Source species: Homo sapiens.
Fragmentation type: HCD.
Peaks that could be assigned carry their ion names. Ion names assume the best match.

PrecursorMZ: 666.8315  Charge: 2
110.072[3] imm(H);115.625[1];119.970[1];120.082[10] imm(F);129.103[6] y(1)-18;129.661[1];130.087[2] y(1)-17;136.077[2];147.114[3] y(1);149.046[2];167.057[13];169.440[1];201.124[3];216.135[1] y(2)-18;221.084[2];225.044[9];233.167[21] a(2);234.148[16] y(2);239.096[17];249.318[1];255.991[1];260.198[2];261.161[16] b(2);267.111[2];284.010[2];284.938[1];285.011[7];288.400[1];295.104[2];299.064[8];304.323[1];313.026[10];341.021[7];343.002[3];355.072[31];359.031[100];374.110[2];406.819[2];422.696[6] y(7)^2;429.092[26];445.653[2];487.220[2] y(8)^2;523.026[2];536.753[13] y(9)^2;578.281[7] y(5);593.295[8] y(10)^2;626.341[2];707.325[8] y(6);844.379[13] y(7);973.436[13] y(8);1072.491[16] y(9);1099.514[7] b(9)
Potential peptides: {"FLVEHETQDSK": "very high, 99%"}
Mods: none; Elemental formula: C58H89N15O21; Theoretical neutral mass: 1331.6357 Da; Explained intensity: 40%; Protein: Protein tyrosine phosphatase domain-containing protein 1 (PTPDC1, A2A3K4); Neutral mass: 1331.648 Da